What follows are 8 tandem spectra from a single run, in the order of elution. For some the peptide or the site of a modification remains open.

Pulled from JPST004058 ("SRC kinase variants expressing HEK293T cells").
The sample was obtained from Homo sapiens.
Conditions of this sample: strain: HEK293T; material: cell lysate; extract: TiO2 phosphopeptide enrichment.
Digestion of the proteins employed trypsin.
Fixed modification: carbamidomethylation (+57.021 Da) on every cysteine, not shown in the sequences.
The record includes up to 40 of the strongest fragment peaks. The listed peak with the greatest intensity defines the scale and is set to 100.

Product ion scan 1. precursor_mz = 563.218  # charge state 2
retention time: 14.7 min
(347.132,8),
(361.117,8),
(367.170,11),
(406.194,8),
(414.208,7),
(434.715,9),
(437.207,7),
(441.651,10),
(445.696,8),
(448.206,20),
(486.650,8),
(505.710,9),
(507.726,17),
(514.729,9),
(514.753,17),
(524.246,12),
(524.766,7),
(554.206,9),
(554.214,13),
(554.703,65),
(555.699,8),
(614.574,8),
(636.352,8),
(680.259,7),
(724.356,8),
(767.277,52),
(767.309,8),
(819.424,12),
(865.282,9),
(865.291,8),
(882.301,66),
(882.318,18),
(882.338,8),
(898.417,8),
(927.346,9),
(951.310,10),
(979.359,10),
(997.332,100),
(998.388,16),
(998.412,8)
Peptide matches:
  KDDSY[+79.9663]FDR: 90%
Chemical formula: C45H65N12O20P
Peak identities:
ion	m/z
y7	997.332
y6	882.301
precursor-17^2+	554.703
y5	767.277
precursor-18^2+	554.214
b7	951.310
y6^2+	441.651
y6-17	865.282
y3	437.207

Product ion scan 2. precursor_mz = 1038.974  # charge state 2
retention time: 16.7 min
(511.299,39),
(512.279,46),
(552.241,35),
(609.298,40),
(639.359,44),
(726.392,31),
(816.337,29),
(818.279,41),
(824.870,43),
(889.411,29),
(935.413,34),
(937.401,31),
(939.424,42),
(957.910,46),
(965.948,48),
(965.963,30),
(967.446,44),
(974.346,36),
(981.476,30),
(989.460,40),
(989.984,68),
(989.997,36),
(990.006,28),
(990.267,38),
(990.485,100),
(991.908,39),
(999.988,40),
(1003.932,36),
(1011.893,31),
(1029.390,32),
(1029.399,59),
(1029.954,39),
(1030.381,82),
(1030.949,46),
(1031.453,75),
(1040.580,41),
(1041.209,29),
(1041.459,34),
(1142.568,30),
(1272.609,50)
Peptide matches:
  NSVQT[+79.9663]PVENSTNSQHQVK: 75%
  NS[+79.9663]VQTPVENSTNSQHQVK: 5%
  NSVQTPVENS[+79.9663]TNSQHQVK: 5%
The fragments leave the site open.
Peak identities for the first candidate:
ion	m/z
precursor-98^2+	989.984
y5	639.359
y14^2+	824.870
b6-98	609.298
y4	511.299
y6	726.392
y10	1142.568

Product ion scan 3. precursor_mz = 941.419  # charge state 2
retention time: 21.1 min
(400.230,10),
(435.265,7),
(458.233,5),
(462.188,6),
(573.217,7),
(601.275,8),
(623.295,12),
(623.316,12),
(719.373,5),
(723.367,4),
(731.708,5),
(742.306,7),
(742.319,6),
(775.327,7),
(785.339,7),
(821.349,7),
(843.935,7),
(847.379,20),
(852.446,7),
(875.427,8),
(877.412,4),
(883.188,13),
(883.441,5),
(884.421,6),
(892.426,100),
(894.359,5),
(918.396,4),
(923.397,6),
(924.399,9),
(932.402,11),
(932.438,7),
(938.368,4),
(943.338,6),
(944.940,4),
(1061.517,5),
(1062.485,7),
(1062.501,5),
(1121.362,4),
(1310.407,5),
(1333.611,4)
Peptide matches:
  STPLAS[+79.9663]PSPSPGRS[+79.9663]PQR: 70%
  STPLASPS[+79.9663]PSPGRS[+79.9663]PQR: 15%
  STPLAS[+79.9663]PSPS[+79.9663]PGRSPQR: 10%
The fragments leave the site open.
Peak identities for the first candidate:
ion	m/z
precursor-98^2+	892.426
y15^2+	847.379
y11^2+	623.295
precursor-18^2+	932.402
y3	400.230
y13^2+	742.306
b8	821.349
b12-98	1061.517
b9	918.396
b8-98	723.367
y7	877.412

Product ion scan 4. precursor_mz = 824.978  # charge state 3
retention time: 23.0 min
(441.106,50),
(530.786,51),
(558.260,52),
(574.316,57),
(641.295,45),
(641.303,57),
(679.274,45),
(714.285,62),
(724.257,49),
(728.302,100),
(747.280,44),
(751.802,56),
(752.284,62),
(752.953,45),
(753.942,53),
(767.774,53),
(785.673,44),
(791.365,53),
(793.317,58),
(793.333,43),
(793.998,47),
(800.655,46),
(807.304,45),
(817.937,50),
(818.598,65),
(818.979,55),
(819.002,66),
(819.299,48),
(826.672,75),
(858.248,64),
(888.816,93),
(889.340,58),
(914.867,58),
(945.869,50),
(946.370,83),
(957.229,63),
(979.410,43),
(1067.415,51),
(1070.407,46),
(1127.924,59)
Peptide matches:
  SMDSYLNQSY[+79.9663]GM[+15.9949]DNHSGGGGGSR: 55%
Peak identities:
ion	m/z
y17^2+	888.816
y21^3+	752.284
y21^2+	1127.924
b7-18	793.317
precursor-18^3+	818.979
y15^2+	767.774
y14^2+	724.257
precursor-17^3+	819.299
y20^2+	1070.407
b6-18	679.274

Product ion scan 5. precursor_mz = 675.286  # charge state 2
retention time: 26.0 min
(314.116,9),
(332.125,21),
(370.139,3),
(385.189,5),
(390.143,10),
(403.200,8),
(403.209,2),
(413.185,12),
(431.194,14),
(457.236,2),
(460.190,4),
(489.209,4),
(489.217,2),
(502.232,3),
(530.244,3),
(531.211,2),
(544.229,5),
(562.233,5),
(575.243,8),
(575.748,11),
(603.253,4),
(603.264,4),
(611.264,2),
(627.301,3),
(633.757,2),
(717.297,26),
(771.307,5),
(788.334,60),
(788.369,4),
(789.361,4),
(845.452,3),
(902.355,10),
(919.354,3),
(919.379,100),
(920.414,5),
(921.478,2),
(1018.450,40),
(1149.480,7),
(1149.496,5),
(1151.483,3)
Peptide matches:
  EAMVMANNVY[+79.9663]K: 99%
Chemical formula: C54H89N14O20PS2
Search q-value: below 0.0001
Peak identities:
ion	m/z
y7	919.379
y6	788.334
y8	1018.450
y5	717.297
b3	332.125
b4	431.194
b4-18	413.185
y9^2+ iso1	575.748
y7-17	902.355
y2	390.143
b3-18	314.116
a4	403.200
y9^2+	575.243
y9	1149.480
y6-17	771.307
b5-18	544.229
b5	562.233
y4	603.253
y7^2+	460.190
y3	489.209

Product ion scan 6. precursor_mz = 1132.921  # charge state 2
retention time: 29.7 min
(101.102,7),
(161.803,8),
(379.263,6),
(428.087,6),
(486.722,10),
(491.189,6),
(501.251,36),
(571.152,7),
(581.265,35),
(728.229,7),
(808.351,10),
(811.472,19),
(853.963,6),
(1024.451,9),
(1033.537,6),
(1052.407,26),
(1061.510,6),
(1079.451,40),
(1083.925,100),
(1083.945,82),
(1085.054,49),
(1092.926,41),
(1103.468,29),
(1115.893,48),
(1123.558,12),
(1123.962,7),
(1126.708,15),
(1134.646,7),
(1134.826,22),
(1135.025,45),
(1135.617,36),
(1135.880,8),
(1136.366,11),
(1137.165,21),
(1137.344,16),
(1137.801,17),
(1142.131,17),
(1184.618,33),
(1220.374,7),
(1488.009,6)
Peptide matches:
  TNREDCFES[+79.9663]ESEDEFYK: 25%
  TNREDCFESESEDEFY[+79.9663]K: 20%
  TNREDCFESES[+79.9663]EDEFYK: 15%
The fragments leave the site open.
Peak identities for the first candidate:
ion	m/z
precursor-98^2+	1083.925
b4	501.251
b8	1052.407

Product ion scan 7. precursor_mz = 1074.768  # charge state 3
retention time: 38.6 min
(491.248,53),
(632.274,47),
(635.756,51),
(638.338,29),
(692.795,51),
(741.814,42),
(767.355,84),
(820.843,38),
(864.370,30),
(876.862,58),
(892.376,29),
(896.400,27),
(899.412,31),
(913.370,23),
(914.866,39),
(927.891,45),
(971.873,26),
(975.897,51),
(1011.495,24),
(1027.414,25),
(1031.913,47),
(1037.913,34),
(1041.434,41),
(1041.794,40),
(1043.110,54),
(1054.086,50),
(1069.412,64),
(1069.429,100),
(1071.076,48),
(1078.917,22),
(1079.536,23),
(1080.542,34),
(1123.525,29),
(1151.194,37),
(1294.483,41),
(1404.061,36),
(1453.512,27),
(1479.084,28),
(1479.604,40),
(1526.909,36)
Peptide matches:
  QHPPADSSVTMEDMNEY[+79.9663]SNIEEFAEGSK: 60%
  QHPPADSSVTMEDMNEYS[+79.9663]NIEEFAEGSK: 20%
  QHPPADS[+79.9663]SVTMEDMNEYSNIEEFAEGSK: 5%
  QHPPADSS[+79.9663]VTMEDMNEYSNIEEFAEGSK: 5%
The fragments leave the site open.
Peak identities for the first candidate:
ion	m/z
y7	767.355
y5	491.248
b12-17^2+	632.274
b15^2+	820.843
y10	1123.525
y26^2+	1479.084
y8	896.400
y16^2+	971.873

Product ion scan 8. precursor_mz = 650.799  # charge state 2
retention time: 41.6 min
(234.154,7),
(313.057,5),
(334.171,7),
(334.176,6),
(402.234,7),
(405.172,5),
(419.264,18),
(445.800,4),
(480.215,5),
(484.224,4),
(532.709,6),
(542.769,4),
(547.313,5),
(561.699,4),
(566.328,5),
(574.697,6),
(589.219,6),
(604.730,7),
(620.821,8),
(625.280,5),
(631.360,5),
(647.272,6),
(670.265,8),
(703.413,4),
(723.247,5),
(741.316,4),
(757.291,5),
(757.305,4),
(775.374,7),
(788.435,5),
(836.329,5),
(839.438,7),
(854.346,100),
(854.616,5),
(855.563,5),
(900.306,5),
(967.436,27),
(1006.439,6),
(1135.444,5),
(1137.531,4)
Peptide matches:
  YGLLPSHASY[+79.9663]L: 85%
Chemical formula: C58H86N13O19P
Peak identities:
ion	m/z
y7	854.346
y8	967.436
y5	670.265
b8	839.438
b3	334.176
y7-18	836.329
internal-PSHASY[+79.9663]	723.247
y6	757.291
y10	1137.531
y8^2+	484.224